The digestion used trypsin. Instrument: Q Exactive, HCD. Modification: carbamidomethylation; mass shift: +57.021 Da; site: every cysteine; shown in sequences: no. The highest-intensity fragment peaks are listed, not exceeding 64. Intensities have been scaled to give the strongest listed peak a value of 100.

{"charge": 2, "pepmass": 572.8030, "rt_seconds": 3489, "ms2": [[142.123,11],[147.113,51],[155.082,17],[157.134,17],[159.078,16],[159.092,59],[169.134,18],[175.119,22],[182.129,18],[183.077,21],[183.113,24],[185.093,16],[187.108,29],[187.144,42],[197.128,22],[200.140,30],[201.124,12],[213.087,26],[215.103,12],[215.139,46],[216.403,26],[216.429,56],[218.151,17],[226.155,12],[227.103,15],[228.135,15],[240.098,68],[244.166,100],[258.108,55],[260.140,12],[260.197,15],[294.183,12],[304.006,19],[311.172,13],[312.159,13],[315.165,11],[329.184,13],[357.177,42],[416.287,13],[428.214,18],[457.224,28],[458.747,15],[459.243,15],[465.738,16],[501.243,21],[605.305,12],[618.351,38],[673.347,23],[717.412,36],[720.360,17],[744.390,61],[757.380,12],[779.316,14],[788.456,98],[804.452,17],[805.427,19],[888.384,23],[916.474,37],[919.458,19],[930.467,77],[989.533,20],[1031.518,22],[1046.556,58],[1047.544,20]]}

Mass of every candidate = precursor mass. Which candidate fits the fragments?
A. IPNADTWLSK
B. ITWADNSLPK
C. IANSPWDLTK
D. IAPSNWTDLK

ITWADNSLPK, option B.

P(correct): 99%
Ions assigned: {"y1": 147.113, "Imm-W": 159.092, "a2": 187.144, "b2-H2O": 197.128, "b2": 215.139, "y2-H2O": 226.155, "y2": 244.166, "internal NSL": 315.165, "y8-NH3^2": 457.224, "y8^2": 465.738, "y6": 673.347, "y7": 744.390, "y8": 930.467, "y9": 1031.518}